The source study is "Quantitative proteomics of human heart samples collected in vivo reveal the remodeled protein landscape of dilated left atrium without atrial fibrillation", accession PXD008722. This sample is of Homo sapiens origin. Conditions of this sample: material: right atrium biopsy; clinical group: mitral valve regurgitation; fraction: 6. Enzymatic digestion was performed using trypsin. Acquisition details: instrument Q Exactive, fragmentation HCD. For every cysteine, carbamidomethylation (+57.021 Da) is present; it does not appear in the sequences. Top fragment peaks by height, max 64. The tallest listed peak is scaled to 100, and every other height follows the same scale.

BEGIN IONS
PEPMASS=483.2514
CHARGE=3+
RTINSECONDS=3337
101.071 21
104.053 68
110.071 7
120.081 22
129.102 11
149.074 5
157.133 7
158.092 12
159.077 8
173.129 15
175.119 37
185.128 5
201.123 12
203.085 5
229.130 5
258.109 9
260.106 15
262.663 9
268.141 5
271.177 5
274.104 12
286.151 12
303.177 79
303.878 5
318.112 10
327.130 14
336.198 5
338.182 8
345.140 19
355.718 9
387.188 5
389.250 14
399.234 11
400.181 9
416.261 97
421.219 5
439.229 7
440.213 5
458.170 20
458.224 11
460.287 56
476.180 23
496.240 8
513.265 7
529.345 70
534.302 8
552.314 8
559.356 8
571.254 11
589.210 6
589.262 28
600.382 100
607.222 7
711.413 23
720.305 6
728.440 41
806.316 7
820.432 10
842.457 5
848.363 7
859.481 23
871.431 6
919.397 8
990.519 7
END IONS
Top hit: ISADAMMQALLGAR 99%
PTMs: none | Calculated monoisotopic mass: 1446.7323 Da | Precursor error: +0.0 ppm | Share of listed intensity explained: 72% | Cleavages seen: 10 of 13 | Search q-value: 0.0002 | Neutral mass: 1446.732 Da | Order not shown by the fragments: I1-S2, A3-D4, G12-A13
Fragment annotation:
* 101.071 = Imm-Q
* 104.053 = Imm-M
* 157.133 = AL-CO internal
* 158.092 = y1-NH3+
* 159.077 = SA internal
* 173.129 = a2+
* 175.119 = y1+
* 185.128 = AL internal
* 201.123 = b2+
* 203.085 = AM internal
* 229.130 = y2-NH3+
* 258.109 = ADA internal
* 260.106 = MQ internal
* 274.104 = SAD internal
* 286.151 = y3-NH3+
* 303.177 = y3+
* 318.112 = DAM internal
* 345.140 = SADA internal
* 387.188 = b4+
* 399.234 = y4-NH3+
* 416.261 = y4+
* 440.213 = b5-H2O+
* 458.224 = b5+
* 529.345 = y5+
* 571.254 = b6-H2O+
* 589.262 = b6+
* 600.382 = y6+
* 711.413 = y7-NH3+
* 720.305 = b7+
* 728.440 = y7+
* 842.457 = y8-NH3+
* 848.363 = b8+
* 859.481 = y8+
* 919.397 = b9+
* 990.519 = y9+
Likely also present: SLHTLFGDKLCTVATLR/4 at m/z 483.77, with b3+ 338.182, y3+ 389.250, b4+ 439.229, y4+ 460.287, b5+ 552.314, y5+ 559.356, y7+ 820.432, b8+ 871.431